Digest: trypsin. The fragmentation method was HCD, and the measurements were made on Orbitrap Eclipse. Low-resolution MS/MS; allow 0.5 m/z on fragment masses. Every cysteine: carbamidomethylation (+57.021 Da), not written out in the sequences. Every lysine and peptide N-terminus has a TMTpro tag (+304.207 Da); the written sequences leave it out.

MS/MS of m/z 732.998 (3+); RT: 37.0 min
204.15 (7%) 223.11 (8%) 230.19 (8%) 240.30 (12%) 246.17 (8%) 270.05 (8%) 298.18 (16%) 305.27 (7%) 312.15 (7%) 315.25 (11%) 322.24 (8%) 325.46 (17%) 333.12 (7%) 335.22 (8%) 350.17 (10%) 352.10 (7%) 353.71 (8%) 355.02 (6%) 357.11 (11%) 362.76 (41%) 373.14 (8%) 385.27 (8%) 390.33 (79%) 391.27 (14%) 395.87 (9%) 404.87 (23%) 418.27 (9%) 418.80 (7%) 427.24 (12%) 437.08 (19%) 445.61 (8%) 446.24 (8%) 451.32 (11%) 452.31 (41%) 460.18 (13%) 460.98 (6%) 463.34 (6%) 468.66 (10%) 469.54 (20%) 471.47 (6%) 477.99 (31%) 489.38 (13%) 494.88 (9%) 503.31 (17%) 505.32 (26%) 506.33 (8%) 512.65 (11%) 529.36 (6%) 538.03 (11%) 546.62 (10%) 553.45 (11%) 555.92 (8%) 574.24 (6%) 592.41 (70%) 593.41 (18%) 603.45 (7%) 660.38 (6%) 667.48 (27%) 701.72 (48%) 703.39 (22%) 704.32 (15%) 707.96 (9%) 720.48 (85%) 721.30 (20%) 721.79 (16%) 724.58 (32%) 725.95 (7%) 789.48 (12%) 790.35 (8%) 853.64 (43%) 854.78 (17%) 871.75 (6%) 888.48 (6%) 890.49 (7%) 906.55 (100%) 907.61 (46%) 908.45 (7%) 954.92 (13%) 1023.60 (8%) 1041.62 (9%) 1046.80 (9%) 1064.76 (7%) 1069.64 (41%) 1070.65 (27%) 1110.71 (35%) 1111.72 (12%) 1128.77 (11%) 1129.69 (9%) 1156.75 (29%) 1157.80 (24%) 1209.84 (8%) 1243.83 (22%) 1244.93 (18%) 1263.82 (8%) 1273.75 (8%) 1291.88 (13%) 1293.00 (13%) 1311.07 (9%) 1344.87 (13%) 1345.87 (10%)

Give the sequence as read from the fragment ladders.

With m/z 732.998 and charge 3+, the precursor has a neutral mass of 2195.972 Da.

y series, reading in from the C-terminus, initial value water plus a proton (19.018):
y2 246.17: +227.15 = a gap, perhaps A + R, or L/I + N, or Q + V
y4 390.33: +144.16 = a gap, perhaps G + S
y5 505.32: +114.99 = D
y6 592.41: +87.09 = S
y7 720.48: +128.07 = Q
y8 906.55: +186.07 = W
y9 1069.64: +163.09 = Y
y10 1156.75: +87.11 = S
y12 1344.87: +188.12 = a gap, perhaps G + M, or S + T
From the last y ion to the intact peptide (MH+): 852.11 = a gap of unknown composition

b ions: N-terminus first, starting mass one proton (1.007):
b1 452.31: +451.30 = a mass that would fit F, or M(+15.99), after taking off the terminal +304.21
b2 553.45: +101.14 = T
b3 667.48: +114.03 = N
b4 724.58: +57.10 = G
b5 853.64: +129.06 = E
b7 1041.62: +187.98 = a gap, perhaps G + M, or S + T
b8 1128.77: +87.15 = S

Together the steps give (451.30 Da)TNGE(187.98 Da)SYWQSD(144.16 Da)(227.15 Da), with each open stretch written as its mass.

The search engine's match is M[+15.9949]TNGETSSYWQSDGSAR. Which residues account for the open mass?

The gap of 451.30 is [+304.2071]-M[+15.9949], calculated 451.243.
The gap of 187.98 is TS, calculated 188.080.
The gap of 144.16 is GS, calculated 144.053.
The gap of 227.15 is AR, calculated 227.138.
Calculated mass 2195.971 Da; observed 2195.972 Da.

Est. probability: 99%
Ion assignments: {"y2": 246.17, "y4": 390.33, "y4 13C": 391.27, "b1": 452.31, "b6++": 477.99, "y5": 505.32, "y5 13C": 506.33, "b2": 553.45, "b8-H2O++": 555.92, "y6": 592.41, "y6 13C": 593.41, "b3": 667.48, "y7-NH3": 703.39, "y7": 720.48, "y7 13C": 721.30, "b4": 724.58, "b5": 853.64, "b5 13C": 854.78, "y8": 906.55, "y8 13C": 907.61, "b7-H2O": 1023.60, "b7": 1041.62, "y9": 1069.64, "y9 13C": 1070.65, "b8": 1128.77, "b8 13C": 1129.69, "y10": 1156.75, "y10 13C": 1157.80, "b9-H2O": 1273.75, "y12": 1344.87, "y12 13C": 1345.87}